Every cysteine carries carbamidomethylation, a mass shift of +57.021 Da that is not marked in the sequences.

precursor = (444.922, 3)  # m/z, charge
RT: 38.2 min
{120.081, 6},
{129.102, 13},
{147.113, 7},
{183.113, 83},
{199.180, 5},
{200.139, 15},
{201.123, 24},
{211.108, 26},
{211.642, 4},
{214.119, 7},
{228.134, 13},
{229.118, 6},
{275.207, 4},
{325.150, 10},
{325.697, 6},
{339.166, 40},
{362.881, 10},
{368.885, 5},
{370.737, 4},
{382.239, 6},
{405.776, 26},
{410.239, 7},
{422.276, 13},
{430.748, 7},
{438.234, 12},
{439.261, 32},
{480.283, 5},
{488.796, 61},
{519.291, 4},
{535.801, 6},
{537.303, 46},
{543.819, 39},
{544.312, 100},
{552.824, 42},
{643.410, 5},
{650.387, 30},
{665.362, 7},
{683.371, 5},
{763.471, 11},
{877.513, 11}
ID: EVQVNLIDFKK
ID confidence: 0.99
Molecular formula: C61H101N15O18; Monoisotopic mass: 1331.7449 Da; Neutral mass: 1331.744 Da
Interpreted peaks: [(147.11, "y1"), (275.21, "y2"), (422.28, "y3"), (211.64, "y3^2+"), (537.30, "y4"), (650.39, "y5"), (325.70, "y5^2+"), (763.47, "y6"), (382.24, "y6^2+"), (877.51, "y7"), (439.26, "y7^2+"), (488.80, "y8^2+"), (552.82, "y9^2+"), (368.89, "y9^3+"), (229.12, "b2"), (683.37, "b6"), (129.10, "y1-H2O"), (519.29, "y4-H2O"), (430.75, "y7-NH3^2+"), (480.28, "y8-NH3^2+"), (543.82, "y9-H2O^2+"), (544.31, "y9-NH3^2+"), (211.11, "b2-H2O"), (339.17, "b3-H2O"), (438.23, "b4-H2O"), (665.36, "b6-H2O"), (201.12, "a2"), (200.14, "int. VQ-CO"), (214.12, "int. VN"), (228.13, "int. VQ"), (120.08, "F immonium")]

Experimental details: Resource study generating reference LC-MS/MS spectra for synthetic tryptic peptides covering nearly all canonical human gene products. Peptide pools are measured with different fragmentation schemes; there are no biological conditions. Recorded for this sample: run type: standard. Fragmentation mode: HCD. The peptides are synthetic standards.